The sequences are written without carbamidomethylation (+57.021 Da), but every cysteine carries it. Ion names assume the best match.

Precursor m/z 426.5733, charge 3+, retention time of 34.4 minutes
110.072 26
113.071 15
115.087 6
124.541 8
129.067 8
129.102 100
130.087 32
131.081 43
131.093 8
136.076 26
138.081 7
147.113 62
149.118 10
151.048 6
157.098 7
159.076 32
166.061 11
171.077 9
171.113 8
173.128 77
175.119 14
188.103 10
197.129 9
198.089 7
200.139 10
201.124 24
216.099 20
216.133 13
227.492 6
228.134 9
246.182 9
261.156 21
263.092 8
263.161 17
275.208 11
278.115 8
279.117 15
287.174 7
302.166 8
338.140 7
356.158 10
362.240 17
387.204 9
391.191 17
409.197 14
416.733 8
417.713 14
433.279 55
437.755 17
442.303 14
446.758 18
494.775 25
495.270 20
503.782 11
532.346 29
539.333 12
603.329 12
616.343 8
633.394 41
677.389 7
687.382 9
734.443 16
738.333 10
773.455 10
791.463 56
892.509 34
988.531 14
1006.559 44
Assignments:
147.113	y1
275.208	y2
362.240	y3
433.279	y4
532.346	y5
633.394	y6
734.443	y7
791.463	y8
892.509	y9
446.758	y9++
1006.559	y10
503.782	y10++
159.076	b2
129.102	y1-H2O
130.087	y1-NH3
773.455	y8-H2O
437.755	y9-H2O++
988.531	y10-H2O
494.775	y10-H2O++
495.270	y10-NH3++
131.081	a2
171.113	int VA
173.128	int SI-CO
188.103	int NT-CO
198.089	int NT-H2O
200.139	int IN-CO
201.124	int SI
216.099	int NT
216.133	int SK
228.134	int IN
287.174	int ASK
Proposed peptide: ASINTGTTVASKK
Confidence: high, 99%
PTMs: none | Mass error: -0.5 ppm | Share of listed intensity explained: 68% | Bonds covered: 11 of 12 | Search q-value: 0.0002 | Protein match: MICOS complex subunit MIC60 (MIC60, P36112) | Location: 18-30 | Taxon: Saccharomyces cerevisiae | Precursor neutral mass: 1276.698 Da | Peptide ends: one end was not made by the enzyme | Residues the ladder does not order: A1-S2

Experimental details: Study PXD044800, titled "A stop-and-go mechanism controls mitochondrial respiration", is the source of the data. The sample analysed here came from Saccharomyces cerevisiae. Sample conditions: material: mitochondria. The peptides come from proteins digested with trypsin. The mass spectrometer was Orbitrap Exploris 480.